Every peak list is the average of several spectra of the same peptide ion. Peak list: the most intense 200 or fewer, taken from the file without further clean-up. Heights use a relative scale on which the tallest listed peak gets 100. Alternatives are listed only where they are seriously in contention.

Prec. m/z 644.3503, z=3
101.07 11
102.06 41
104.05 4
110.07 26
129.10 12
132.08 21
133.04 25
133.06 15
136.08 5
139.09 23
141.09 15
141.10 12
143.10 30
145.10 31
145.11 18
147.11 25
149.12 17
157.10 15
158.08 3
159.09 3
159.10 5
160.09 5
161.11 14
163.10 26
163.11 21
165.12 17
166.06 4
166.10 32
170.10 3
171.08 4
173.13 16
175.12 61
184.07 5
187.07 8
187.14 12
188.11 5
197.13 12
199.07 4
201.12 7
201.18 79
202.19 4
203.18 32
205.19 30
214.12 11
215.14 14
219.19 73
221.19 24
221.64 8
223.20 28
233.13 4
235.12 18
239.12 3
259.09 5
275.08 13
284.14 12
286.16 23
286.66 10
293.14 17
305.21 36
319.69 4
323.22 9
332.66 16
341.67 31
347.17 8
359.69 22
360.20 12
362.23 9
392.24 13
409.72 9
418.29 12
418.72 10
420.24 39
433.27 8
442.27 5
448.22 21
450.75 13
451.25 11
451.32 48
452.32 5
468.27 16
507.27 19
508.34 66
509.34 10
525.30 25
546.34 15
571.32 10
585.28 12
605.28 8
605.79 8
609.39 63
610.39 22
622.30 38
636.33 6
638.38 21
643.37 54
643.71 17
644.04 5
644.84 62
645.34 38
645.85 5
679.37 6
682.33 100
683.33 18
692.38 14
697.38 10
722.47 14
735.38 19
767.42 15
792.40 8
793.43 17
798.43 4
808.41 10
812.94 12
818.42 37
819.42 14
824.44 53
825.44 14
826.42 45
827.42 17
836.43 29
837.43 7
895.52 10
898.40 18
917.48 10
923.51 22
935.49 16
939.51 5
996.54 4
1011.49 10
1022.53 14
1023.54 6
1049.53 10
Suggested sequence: (+304.21)-SN(+0.98)DLTVNC(+57.02)LTGK(+304.21)
Chance of being right: 0.99
Not ruled out: none close
Modifications: an iTRAQ 8-plex tag on the N-terminus, deamidation on N2, carbamidomethylation on C8 and an iTRAQ 8-plex tag on K12 | Monoisotopic mass: 1930.0291 Da | Bonds covered: 11 of 11 | Species: Escherichia coli | Residues whose order the peaks leave open: none
Peak labels: imm C(cam) at 133.04 | whole tag at 305.21 | b1 at 392.24 | y1 at 451.32 | y1 13C at 452.32 | b2 at 507.27 | y2 at 508.34 | y2 13C at 509.34 | y3 at 609.39 | y3 13C at 610.39 | b3 at 622.30 | y4 at 722.47 | b4 at 735.38 | b5-18 at 818.42 | b5-18 13C at 819.42 | b5 at 836.43 | b5 13C at 837.43 | b6-18 at 917.48 | b6 at 935.49 | y6 at 996.54 | b7 at 1049.53

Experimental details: The sample under study is from Escherichia coli. Acquired with HCD fragmentation.